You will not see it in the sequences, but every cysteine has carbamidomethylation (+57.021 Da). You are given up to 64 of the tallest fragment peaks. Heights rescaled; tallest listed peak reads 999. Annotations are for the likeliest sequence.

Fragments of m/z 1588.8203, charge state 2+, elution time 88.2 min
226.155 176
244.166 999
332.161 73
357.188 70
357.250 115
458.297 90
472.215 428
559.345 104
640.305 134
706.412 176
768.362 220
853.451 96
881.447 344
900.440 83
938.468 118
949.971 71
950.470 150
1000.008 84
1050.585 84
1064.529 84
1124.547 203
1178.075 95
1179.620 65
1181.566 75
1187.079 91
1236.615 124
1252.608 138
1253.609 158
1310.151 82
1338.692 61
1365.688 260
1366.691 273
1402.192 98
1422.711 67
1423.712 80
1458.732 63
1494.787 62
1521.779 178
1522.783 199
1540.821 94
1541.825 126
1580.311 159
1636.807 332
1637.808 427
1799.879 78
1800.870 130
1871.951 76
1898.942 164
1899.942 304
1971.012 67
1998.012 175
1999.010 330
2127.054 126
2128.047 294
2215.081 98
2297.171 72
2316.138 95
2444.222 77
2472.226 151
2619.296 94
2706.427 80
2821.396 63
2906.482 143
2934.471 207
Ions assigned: y2+ +PK = 244.166, y3+ +I = 357.250, y4+ +T = 458.297, y5+ +T = 559.345, y6+ +F = 706.412, y10+ = 1050.585, y11+ +E = 1179.620, y14+ +YVV = 1540.821, b3+ +AER = 357.188, b4+ +D = 472.215, b6+ +PA = 640.305, b7+ +Q = 768.362, b8+ +I = 881.447, b9+ +G = 938.468, b10+ +W = 1124.547, b11+ +G = 1181.566, b12+ +A = 1252.608, b13+ +L = 1365.688, b14+ +G = 1422.711, b15+ +V = 1521.779, b16+ +D = 1636.807, b17+ +Y = 1799.879, b17++ = 900.440, b18+ +V = 1898.942, b18++ = 949.971, b19+ +V = 1998.012, b20+ +E = 2127.054, y2-H2O+ = 226.155, b23-NH3++ = 1178.075, b27-NH3++ = 1402.192, b28-NH3++ = 1458.732, a8+ = 853.451, parent-NH3++ = 1580.311, b18++ 13C = 950.470, b12+ 13C = 1253.609, b13+ 13C = 1366.691, b14+ 13C = 1423.712, b15+ 13C = 1522.783, y14+ 13C = 1541.825, b16+ 13C = 1637.808, b17+ 13C = 1800.870, b18+ 13C = 1899.942, b19+ 13C = 1999.010, b20+ 13C = 2128.047
Potential peptides: {"AERDPAQIGWGALGVDYVVESTGVFTTIPK": "confident, 99%"}
Monoisotopic mass: 3175.6190 Da
Error: +2.2 ppm
Intensity explained: 81%
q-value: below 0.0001
Source protein: Glyceraldehyde-3-phosphate dehydrogenase (EHI_008200, C4LVR9)
Position in protein: 77-106
Precursor neutral mass: 3175.626 Da
Stretches of unproven order: A1-R3, P5-A6, S21-V24, P29-K30

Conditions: The sample comes from Entamoeba histolytica HM-1:IMSS. Recorded for this sample: strain: HM-1:IMSS; material: trophozoites; genotype: empty vector (pEhEx-HA mock); treatment: DSP crosslinking; medium: BIS medium; extract: anti-HA co-immunoprecipitation eluate. The proteins had been digested by trypsin. The instrument in this experiment was Orbitrap Fusion Lumos.